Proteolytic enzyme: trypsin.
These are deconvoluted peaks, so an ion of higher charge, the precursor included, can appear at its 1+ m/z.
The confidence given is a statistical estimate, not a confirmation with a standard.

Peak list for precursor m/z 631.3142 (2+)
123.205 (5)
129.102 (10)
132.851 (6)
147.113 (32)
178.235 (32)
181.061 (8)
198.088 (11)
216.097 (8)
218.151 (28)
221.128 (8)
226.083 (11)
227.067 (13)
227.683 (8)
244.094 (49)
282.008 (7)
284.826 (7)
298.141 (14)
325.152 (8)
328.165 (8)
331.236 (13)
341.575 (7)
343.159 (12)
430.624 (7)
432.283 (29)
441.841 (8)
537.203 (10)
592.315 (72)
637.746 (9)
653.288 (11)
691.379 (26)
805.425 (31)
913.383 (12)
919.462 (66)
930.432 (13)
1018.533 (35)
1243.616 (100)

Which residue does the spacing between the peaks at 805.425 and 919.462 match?
Subtraction gives 114.037, which matches the residue mass of asparagine (N) (114.043).

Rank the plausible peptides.
QDVNNVC(+57.02)TLAK
Chance of being right: 0.99
Not ruled out: none close

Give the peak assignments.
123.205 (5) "none"
129.102 (10) "y1-H2O"
132.851 (6) "none"
147.113 (32) "y1"
178.235 (32) "none"
181.061 (8) "none"
198.088 (11) "none"
216.097 (8) "a2"
218.151 (28) "y2"
221.128 (8) "none"
226.083 (11) "b2-H2O"
227.067 (13) "b2-NH3"
227.683 (8) "none"
244.094 (49) "b2"
282.008 (7) "none"
284.826 (7) "none"
298.141 (14) "none"
325.152 (8) "b3-H2O"
328.165 (8) "none"
331.236 (13) "y3"
341.575 (7) "none"
343.159 (12) "b3"
430.624 (7) "none"
432.283 (29) "y4"
441.841 (8) "none"
537.203 (10) "none"
592.315 (72) "y5"
637.746 (9) "none"
653.288 (11) "b6-NH3"
691.379 (26) "y6"
805.425 (31) "y7"
913.383 (12) "b8-H2O"
919.462 (66) "y8"
930.432 (13) "none"
1018.533 (35) "y9"
1243.616 (100) "none"

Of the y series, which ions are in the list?
y1, y2, y3, y4, y5, y6, y7, y8 and y9.

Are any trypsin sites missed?
It has none.

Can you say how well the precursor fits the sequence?
+0.5 ppm, based on a calculated m/z of 631.3139.

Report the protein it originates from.
Uncharacterized protein LOC113496472 (LOC113496472, A0A7E5VT48, Trichoplusia ni), residues 105 to 115.